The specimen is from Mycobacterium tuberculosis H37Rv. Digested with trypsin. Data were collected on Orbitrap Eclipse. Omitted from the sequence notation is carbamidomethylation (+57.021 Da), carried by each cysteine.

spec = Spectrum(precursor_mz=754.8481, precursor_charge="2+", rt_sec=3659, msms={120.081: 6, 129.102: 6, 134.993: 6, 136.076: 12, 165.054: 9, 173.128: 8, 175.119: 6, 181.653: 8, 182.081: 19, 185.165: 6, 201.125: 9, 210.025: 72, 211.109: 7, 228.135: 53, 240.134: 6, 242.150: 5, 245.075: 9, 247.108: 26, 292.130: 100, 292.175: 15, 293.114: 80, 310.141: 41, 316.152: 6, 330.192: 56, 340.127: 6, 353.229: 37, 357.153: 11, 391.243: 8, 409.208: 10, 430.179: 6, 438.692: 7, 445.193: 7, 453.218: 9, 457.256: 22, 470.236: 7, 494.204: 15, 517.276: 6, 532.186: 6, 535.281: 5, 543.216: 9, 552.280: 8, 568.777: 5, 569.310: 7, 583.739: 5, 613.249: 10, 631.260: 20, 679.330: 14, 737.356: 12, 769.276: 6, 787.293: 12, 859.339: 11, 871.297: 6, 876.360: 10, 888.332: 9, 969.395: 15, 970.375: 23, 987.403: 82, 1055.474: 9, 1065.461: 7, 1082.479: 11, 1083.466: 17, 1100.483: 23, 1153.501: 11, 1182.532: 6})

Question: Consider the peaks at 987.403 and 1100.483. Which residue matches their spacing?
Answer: For a gap of 113.080, the match is leucine or isoleucine (L/I), with residue mass 113.084.

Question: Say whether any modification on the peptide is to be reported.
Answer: The answer is no.

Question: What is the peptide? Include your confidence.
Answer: VTDEGEGGNQIVQY [very high, 99%]

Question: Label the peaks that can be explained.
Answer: 136.076: imm Y, 173.128: a2, 182.081: y1, 201.125: b2, 292.130: y2-H2O, 293.114: y2-NH3, 310.141: y2, 316.152: b3, 357.153: int GGNQ, 409.208: y3, 445.193: b4, 613.249: b6-H2O, 631.260: b6, 859.339: b9, 969.395: b10-H2O, 970.375: b10-NH3, 987.403: b10, 1082.479: b11-H2O, 1083.466: b11-NH3, 1100.483: b11, 1182.532: b12-NH3

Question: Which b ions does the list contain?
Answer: b2, b3, b4, b6, b9, b10 and b11.

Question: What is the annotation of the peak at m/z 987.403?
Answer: The m/z 987.403 peak is b10, meaning the first 10 residues (VTDEGEGGNQ), charge 1+.